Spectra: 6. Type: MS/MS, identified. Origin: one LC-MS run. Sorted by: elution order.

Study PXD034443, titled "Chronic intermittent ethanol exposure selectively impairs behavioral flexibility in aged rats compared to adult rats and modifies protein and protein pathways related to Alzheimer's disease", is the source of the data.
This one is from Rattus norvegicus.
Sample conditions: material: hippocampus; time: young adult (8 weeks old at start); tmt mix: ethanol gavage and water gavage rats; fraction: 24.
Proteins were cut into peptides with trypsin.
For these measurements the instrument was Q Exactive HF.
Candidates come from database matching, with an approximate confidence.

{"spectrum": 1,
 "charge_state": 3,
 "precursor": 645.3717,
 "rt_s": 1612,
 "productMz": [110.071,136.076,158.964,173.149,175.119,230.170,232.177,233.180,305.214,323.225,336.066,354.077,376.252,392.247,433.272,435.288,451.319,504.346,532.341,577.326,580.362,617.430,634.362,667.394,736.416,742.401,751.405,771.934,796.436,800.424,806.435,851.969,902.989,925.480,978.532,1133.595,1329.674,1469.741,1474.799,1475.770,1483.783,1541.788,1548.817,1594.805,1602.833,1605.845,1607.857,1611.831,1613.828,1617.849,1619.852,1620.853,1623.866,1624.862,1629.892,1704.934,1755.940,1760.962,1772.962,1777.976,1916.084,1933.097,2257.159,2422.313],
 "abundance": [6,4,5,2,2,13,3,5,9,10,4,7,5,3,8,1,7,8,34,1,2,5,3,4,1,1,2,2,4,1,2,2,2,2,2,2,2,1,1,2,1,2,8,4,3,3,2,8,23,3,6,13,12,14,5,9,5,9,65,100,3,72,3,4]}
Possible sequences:
1. (+304.21)-SANK(+304.21)EESEK(+304.21), strong, 90%
Assignments: 305.214: intact tag, 451.319: y1, 796.436: y4, 667.394: y3, 392.247: b1, 634.362: b6(2+), 580.362: y2, 925.480: y5, 771.934: y8(2+), 742.401: b8(2+), 736.416: y7(2+), 435.288: a2, 1483.783: b8, 577.326: b3

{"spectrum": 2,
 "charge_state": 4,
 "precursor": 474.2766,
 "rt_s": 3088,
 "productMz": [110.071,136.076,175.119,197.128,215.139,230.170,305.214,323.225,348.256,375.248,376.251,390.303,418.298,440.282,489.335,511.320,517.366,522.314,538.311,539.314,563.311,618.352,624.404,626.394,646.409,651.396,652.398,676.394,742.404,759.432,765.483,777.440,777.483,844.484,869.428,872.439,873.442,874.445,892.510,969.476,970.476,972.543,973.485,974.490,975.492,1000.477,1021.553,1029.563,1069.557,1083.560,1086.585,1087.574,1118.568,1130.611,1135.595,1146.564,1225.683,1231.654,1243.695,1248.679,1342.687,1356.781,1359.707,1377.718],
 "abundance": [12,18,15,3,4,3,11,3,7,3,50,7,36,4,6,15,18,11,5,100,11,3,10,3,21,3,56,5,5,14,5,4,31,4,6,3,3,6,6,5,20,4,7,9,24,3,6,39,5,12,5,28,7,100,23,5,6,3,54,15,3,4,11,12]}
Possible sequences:
1. (+304.21)-LVELNEDVRPHIR, very strong, 99%
Assignments: 418.298: b1, 777.483: y6, 1135.595: y9, 646.409: b3, 517.366: b2, 1248.679: y10, 175.119: y1, 110.071: H immonium, 1377.718: y11, 522.314: y4, 1359.707: y11-18, 305.214: intact tag, 390.303: a1, 1118.568: y9-17, 1021.553: y8, 892.510: y7, 1231.654: y10-17

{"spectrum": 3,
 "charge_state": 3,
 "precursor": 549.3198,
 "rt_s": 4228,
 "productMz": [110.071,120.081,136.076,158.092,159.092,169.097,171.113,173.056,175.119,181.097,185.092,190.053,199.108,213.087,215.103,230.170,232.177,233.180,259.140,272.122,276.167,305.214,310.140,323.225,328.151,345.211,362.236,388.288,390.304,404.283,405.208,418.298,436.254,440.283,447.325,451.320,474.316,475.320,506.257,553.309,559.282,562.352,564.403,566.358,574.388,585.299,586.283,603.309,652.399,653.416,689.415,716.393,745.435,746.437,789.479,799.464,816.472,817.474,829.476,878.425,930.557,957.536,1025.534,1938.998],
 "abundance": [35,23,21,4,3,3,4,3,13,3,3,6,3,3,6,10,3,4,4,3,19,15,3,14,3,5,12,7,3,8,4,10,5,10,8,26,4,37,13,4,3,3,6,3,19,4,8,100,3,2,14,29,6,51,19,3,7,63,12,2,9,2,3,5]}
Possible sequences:
1. (+304.21)-GIVDGAILPTETR, very strong, 99%
Assignments: 603.309: y5, 817.474: b6, 746.437: b5, 475.320: b2, 716.393: y6, 276.167: y2, 574.388: b3, 789.479: a6, 305.214: intact tag, 689.415: b4, 175.119: y1, 506.257: y4, 362.236: b1, 829.476: y7, 930.557: b7, 447.325: a2, 586.283: y5-17, 215.103: int. VD, 585.299: y5-18, 158.092: y1-17, 171.113: int. PT-28, 259.140: y2-17, 405.208: y3, 199.108: int. PT, 173.056: int. DG, 181.097: int. PT-18, 310.140: int. PTE-18, 799.464: b6-18, 272.122: int. VDG, 328.151: int. PTE, 957.536: y9

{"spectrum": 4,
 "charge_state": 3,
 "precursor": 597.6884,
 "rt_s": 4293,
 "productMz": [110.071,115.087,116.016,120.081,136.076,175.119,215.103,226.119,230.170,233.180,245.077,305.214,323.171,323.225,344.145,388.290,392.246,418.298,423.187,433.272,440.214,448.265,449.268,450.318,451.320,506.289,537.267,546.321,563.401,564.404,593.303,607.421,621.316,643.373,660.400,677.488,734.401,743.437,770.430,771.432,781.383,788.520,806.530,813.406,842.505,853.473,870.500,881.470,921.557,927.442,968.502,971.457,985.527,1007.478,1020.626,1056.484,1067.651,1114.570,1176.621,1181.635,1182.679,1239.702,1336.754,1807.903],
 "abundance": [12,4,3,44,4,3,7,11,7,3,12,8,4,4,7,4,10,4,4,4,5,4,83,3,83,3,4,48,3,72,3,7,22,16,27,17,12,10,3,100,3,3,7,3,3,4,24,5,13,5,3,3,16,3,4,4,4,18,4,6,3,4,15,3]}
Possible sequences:
1. (+304.21)-SGPPQVDELLK(+304.21), very strong, 99%
Assignments: 771.432: b5, 451.320: y1, 449.268: b2, 564.404: y2, 546.321: b3, 870.500: b6, 1114.570: b8, 677.488: y3, 643.373: b4, 985.527: b7, 921.557: y5, 245.077: int. DE, 226.119: int. PQ, 392.246: b1, 743.437: a5, 305.214: intact tag, 215.103: int. VD, 806.530: y4, 344.145: int. VDE, 440.214: int. PQVD, 853.473: b6-17, 448.265: y9(3+), 323.171: int. PPQ, 537.267: int. PPQVD, 1020.626: y6, 842.505: a6, 788.520: y4-18, 968.502: b7-17

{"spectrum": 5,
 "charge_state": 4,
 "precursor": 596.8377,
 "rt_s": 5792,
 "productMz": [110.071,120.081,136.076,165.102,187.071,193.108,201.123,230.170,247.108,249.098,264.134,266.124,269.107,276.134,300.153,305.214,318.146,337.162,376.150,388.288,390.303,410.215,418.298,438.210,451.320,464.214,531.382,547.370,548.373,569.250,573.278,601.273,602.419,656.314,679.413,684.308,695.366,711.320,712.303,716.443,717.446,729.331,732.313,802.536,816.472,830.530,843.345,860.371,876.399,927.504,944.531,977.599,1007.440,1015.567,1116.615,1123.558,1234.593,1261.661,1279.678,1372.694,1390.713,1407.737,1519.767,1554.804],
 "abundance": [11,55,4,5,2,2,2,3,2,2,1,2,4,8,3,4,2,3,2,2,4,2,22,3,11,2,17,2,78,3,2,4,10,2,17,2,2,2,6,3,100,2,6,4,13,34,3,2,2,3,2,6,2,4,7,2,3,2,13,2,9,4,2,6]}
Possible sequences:
1. (+304.21)-IIADIFQYTAQHMPK(+304.21), very strong, 99%
Assignments: 717.446: b4, 548.373: y2, 120.081: F immonium, 830.530: b5, 418.298: b1, 679.413: y3, 531.382: b2, 1279.678: y8, 816.472: y4, 451.320: y1, 110.071: H immonium, 602.419: b3, 1390.713: y9-17, 276.134: int. FQ, 1116.615: y7, 977.599: b6, 1554.804: y10, 136.076: Y immonium, 1407.737: y9, 269.107: int. HM, 390.303: a1, 305.214: intact tag, 1015.567: y6, 802.536: a5, 300.153: int. IAD, 927.504: y5-17, 337.162: int. AQH, 438.210: int. TAQH, 187.071: int. AD, 1261.661: y8-18, 695.366: y9-18(2+), 944.531: y5, 464.214: int. QYTA, 266.124: int. QH

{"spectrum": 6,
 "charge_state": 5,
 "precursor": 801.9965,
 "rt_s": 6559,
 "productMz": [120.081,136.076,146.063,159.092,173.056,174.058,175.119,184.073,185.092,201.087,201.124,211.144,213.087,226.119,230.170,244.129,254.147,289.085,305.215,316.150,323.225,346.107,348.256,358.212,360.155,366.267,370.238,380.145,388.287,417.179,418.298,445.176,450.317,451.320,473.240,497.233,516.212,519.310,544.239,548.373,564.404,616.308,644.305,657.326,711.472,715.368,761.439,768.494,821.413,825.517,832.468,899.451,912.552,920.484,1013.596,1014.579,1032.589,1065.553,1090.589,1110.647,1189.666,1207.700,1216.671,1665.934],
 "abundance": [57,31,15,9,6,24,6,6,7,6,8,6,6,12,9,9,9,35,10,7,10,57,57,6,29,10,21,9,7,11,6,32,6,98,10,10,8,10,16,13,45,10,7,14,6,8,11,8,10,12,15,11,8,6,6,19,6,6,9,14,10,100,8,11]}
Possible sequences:
1. (+42.01)-MDGVAEFSEYVSETVDVPSPFDLLEPPTSGGFLK(+304.21), strong, 90%
Assignments: 1207.700: y9, 451.320: y1, 120.081: F immonium, 346.107: b3, 564.404: y2, 289.085: b2, 445.176: b4, 136.076: Y immonium, 360.155: int. PFD, 174.058: b1, 544.239: int. PSPFD, 146.063: a1, 657.326: int. PSPFDL, 1110.647: y8, 825.517: y5, 417.179: a4, 473.240: int. PFDL, 305.215: intact tag, 497.233: int. PPTSGG, 380.145: int. SEY, 912.552: y6, 715.368: int. PFDLLE, 516.212: b5, 768.494: y4, 201.124: int. TV, 316.150: int. VSE, 185.092: int. PS, 173.056: int. DG, 1013.596: y7, 201.087: int. AE, 711.472: y3